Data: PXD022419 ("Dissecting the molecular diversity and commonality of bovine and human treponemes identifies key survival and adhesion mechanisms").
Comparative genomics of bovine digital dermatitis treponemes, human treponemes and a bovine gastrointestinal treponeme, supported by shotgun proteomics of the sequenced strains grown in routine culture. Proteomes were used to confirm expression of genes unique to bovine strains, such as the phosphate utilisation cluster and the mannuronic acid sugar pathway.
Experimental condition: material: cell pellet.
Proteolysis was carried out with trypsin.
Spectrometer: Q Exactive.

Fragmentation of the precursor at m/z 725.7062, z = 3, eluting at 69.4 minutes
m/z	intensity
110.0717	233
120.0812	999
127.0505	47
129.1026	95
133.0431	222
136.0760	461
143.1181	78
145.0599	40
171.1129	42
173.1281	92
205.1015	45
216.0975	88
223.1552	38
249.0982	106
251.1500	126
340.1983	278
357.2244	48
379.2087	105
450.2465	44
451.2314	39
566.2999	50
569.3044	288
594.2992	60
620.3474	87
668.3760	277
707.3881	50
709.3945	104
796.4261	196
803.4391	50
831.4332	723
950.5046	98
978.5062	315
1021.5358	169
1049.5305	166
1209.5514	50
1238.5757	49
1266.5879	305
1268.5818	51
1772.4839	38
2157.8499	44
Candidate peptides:
1. TVRPDVYFAC(+57.02)GISGAIQHLA (99%)
Precursor mass error: +1.2 ppm
Intensity explained: 87%
Cleavages seen: 11 of 19
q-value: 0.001
Source protein: Electron transfer flavoprotein subunit alpha (etfA, A0A0B7GWC8)
Location: 267-286
Order taken from the database: T1-R3, P4-D5, G14-Q17, H18-A20
Fragment annotation:
ion	m/z
y3 +HLA	340.1983
y7	709.3945
y8 +S	796.4261
b3 +TVR	357.2244
b5 +PD	569.3044
b6 +V	668.3760
b7 +Y	831.4332
b8 +F	978.5062
b9 +A	1049.5305
b10 +C(+57.02)	1209.5514
b11 +G	1266.5879
y4-H2O	450.2465
y4-NH3	451.2314
a2	173.1281
a7	803.4391
a8	950.5046
SG-H2O internal	127.0505
GI-CO internal	143.1181
SG internal	145.0599
GI internal	171.1129
SGA internal	216.0975
HL-CO internal	223.1552
HL internal	251.1500
IQH internal	379.2087
imm(H)	110.0717
imm(F)	120.0812
imm(C(cam))	133.0431
imm(Y)	136.0760